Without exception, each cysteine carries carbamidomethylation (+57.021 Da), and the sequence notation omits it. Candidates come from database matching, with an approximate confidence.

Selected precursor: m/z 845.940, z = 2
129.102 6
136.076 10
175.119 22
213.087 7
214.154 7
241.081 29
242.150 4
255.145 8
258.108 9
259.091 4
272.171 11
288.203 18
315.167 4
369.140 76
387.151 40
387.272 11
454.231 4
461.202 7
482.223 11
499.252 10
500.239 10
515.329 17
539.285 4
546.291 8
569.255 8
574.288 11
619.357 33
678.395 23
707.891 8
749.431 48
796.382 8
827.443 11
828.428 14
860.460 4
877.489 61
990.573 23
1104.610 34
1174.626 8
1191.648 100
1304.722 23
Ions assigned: y1 at 175.119 | y2 at 288.203 | y3 at 387.272 | y4 at 515.329 | y5 at 678.395 | y6 at 749.431 | y7 at 877.489 | y8 at 990.573 | y9 at 1104.610 | y10 at 1191.648 | y11 at 1304.722 | b2 at 259.091 | b3 at 387.151 | b4 at 500.239 | y7-NH3 at 860.460 | y10-NH3 at 1174.626 | y12-H2O++ at 707.891 | b2-H2O at 241.081 | b3-H2O at 369.140 | b4-H2O at 482.223 | b5-H2O at 569.255 | b7-H2O at 796.382 | int QI-CO at 214.154 | int QI at 242.150 | int EQ at 258.108 | int ISN at 315.167 | imm(Y) at 136.076
Possible sequences:
#1 EEQISNLQAYQVLR (0.99)
Modified residues: none; Theoretical neutral mass: 1689.8686 Da; Intensity explained: 82%; Cleavages seen: 12 of 13; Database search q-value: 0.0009; Stretches of unproven order: none

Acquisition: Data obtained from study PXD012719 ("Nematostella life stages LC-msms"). Sample from Nematostella vectensis. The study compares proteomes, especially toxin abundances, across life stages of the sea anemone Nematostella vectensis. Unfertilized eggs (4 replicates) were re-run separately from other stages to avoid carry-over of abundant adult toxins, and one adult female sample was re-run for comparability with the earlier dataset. Cleaved with trypsin. The instrument was Q Exactive, and the fragmentation method was HCD.